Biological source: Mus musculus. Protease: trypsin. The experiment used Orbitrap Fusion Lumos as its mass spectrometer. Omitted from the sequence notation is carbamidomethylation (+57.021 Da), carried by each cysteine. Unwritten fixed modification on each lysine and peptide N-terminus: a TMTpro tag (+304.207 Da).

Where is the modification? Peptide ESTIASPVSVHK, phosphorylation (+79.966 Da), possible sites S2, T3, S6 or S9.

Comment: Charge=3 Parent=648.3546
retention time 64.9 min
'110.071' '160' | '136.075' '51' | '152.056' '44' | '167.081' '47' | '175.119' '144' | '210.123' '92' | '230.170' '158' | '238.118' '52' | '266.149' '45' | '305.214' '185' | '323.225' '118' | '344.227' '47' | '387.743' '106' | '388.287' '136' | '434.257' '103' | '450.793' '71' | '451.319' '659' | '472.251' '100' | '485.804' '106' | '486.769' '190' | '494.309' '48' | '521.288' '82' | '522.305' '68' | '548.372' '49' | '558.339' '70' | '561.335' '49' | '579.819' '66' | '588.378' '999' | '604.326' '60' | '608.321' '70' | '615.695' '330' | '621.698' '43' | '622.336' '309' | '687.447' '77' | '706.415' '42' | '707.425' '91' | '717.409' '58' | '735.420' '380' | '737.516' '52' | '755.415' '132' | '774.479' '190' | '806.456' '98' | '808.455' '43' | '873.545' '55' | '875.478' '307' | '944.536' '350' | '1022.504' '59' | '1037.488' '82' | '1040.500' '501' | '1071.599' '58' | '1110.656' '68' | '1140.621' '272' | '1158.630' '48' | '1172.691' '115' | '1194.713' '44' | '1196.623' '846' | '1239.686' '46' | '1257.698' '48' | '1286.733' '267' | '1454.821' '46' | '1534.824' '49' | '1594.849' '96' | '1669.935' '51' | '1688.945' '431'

The peptide is ESTIAS[Phospho]PVSVHK, with the modification on S6. S6 fits b3 at 622.336, b4 at 735.420 and b5 at 806.456; the alternative, T3, fails to. Ion(s) y4^2 at 387.743, y6^2 at 485.804 and y4 at 774.479: match for S6, no match for S9. Looking at b3 at 622.336, b4 at 735.420 and b5 at 806.456, the match is with S6, not with S2.

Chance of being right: 99%
Ions assigned:
mz,ion
110.071,immonium H
305.214,intact tag
344.227,y3^2
387.743,y4^2
434.257,b1
451.319,y1
485.804,y6^2
521.288,b2
588.378,y2
604.326,b3-H2O
615.695,prec-H3PO4^3
622.336,b3
687.447,y3
706.415,y11-H3PO4^2
707.425,a4
717.409,b4-H2O
735.420,b4
774.479,y4
806.456,b5
873.545,y5
875.478,b6-H3PO4
1071.599,b8-H3PO4
1110.656,y8-H3PO4
1158.630,b9-H3PO4
1257.698,b10-H3PO4